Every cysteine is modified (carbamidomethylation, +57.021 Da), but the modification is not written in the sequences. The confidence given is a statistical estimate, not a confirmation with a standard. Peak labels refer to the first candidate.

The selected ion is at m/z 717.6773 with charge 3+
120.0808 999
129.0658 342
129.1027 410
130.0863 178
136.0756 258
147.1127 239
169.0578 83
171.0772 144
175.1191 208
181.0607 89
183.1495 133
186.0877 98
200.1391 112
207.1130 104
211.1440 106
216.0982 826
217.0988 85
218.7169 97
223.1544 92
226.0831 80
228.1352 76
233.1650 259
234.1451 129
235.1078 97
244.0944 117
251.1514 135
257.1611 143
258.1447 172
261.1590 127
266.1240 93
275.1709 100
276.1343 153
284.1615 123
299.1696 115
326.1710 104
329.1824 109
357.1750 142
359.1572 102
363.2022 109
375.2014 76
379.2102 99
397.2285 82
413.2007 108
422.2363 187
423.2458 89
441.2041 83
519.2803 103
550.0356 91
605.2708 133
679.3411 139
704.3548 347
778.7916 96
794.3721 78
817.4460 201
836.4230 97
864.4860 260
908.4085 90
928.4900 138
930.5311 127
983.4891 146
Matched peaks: immonium F at 120.0808, y1-H2O at 129.1027, y1-NH3 at 130.0863, y1 at 147.1127, b2 at 216.0982, b2+i at 217.0988, y2-H2O at 257.1611, y2-NH3 at 258.1447, y2 at 275.1709, b3 at 329.1824, internal NIE at 357.1750, internal LHQ at 379.2102, y3 at 422.2363, b4-NH3 at 441.2041, y5 at 679.3411, y6 at 794.3721, b7 at 836.4230, y7 at 908.4085, b8 at 983.4891
Suggested sequence: TNIELHQFIM[Oxidation]NDEQFQK (confidence 0.99)
Mods: oxidation on M10 | Elemental formula: C94H143N25O31S | Calculated monoisotopic mass: 2150.0103 Da | Error: -0.1 ppm | Intensity explained: 44% | Cleavages seen: 10 of 16 | Stretches of unproven order: T1-N2, E4-Q7, I9-M10, E13-Q14
Likely co-fragmented peptide: LFNELIGQGEVSK, 2+, precursor 717.38. Ions: y2 at 234.1451, b2 at 261.1590, b3 at 375.2014, y5 at 519.2803, y7 at 704.3548, y8 at 817.4460

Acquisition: The study covers Candida albicans and Proteus mirabilis HI4320. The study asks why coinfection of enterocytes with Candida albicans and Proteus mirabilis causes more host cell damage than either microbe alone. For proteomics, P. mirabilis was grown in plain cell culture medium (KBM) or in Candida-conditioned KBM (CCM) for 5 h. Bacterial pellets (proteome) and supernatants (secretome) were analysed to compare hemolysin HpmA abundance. The sample: strain: HI4320; medium: KBM cell culture medium; treatment: none (unconditioned medium); time: 5 h. Enzyme used for proteolysis: trypsin. The instrument used was Q Exactive HF.